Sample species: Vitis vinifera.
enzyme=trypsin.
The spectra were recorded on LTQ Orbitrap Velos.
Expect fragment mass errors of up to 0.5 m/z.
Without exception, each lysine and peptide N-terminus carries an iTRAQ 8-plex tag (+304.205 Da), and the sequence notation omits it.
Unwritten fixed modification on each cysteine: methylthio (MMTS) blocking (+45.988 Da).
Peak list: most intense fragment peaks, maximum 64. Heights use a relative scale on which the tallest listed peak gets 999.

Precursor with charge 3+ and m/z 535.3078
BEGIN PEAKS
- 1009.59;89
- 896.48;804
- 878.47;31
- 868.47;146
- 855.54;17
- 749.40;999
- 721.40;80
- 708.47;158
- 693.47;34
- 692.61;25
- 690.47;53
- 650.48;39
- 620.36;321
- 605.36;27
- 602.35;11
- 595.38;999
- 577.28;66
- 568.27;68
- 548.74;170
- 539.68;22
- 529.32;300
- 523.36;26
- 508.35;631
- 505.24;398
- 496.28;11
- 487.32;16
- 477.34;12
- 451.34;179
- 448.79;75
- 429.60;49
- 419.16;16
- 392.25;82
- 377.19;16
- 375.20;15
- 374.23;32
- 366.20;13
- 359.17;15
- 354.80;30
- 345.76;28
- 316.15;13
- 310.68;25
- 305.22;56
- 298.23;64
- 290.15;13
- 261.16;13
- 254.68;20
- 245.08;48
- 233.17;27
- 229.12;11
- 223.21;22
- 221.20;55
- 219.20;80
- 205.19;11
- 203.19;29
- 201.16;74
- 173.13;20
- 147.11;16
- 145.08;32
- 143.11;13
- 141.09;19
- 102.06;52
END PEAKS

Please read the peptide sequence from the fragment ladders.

The precursor at m/z 535.3078, charge 3+, has a neutral mass of 1602.902 Da.

y ions in order from the C-terminus, measured from water plus a proton (19.018):
y1 451.34: +432.32 = K(+304.21)
y2 508.35: +57.01 = G
y3 595.38: +87.03 = S
y4 708.47: +113.09 = L/I
y5 855.54: +147.07 = F
Remainder from the last y ion to MH+: 748.37 = a gap that this step does not resolve

Stepping through the b ions from the N-terminus, beginning from a proton (1.007):
b1 392.25: +391.24 = S with the terminal +304.21
b3 620.36: +228.11 = maybe D + L/I, or E + V, or M + P, or N + N; order not shown
b4 749.40: +129.04 = E
b5 896.48: +147.08 = F
b6 1009.59: +113.11 = L/I
From the last b ion to the whole peptide (MH+ - H2O): 576.31 = a gap that this step does not resolve

Combined: S<gap 228.11>EFLSGK. These steps give only the mass of each gap. Read L as L or I.

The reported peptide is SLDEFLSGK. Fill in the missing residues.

The gap of 228.11 is LD, calculated 228.111.
Total: 1602.908 Da calculated, 1602.902 Da from the precursor.

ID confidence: 0.99
Explained peaks: y2^2 = 254.68 | y3^2 = 298.23 | y4-H2O^2 = 345.76 | y4^2 = 354.80 | b1 = 392.25 | b5^2 = 448.79 | y1 = 451.34 | b6^2 or b2 = 505.24 | y2 = 508.35 | prec-H2O^3 = 529.32 | b7^2 = 548.74 | b8-H2O^2 = 568.27 | y3 = 595.38 | b3 = 620.36 | y4-H2O = 690.47 | y4 = 708.47 | a4 = 721.40 | b4 = 749.40 | y5 = 855.54 | a5 = 868.47 | b5-H2O = 878.47 | b5 = 896.48 | b6 = 1009.59